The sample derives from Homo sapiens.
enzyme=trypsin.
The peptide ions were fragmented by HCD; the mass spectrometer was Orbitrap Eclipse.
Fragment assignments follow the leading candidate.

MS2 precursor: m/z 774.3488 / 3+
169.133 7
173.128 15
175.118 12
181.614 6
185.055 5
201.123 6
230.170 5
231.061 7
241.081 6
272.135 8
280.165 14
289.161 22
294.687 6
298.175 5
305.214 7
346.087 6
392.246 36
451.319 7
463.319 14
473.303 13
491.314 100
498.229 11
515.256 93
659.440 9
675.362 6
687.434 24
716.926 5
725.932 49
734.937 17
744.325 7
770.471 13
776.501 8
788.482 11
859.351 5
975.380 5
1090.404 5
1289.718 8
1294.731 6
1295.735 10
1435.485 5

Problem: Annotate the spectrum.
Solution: 173.128 (int VT-28), 175.118 (y1), 201.123 (int VT), 231.061 (int DD), 272.135 (y2-17), 280.165 (int PVT-18), 289.161 (y2), 298.175 (int PVT), 305.214 (whole tag), 346.087 (int DDD), 392.246 (b1), 463.319 (a2), 473.303 (b2-18), 491.314 (b2), 498.229 (y4-17), 515.256 (y4), 659.440 (a4), 687.434 (b4), 744.325 (y6), 770.471 (b5-18), 788.482 (b5), 859.351 (y7)

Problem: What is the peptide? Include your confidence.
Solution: [TMTpro]-SVPVTVDDDDDDNDPENR, very strong, 99%

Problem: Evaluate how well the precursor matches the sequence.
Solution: Taking 774.3494 as the calculated m/z, the error equals -0.8 ppm.

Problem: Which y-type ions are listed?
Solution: y1, y2, y4, y6 and y7.

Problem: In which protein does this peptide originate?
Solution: Transcriptional regulator ATRX (ATRX, P46100), residues 1253 to 1270.

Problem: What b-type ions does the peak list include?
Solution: b1, b2, b4 and b5.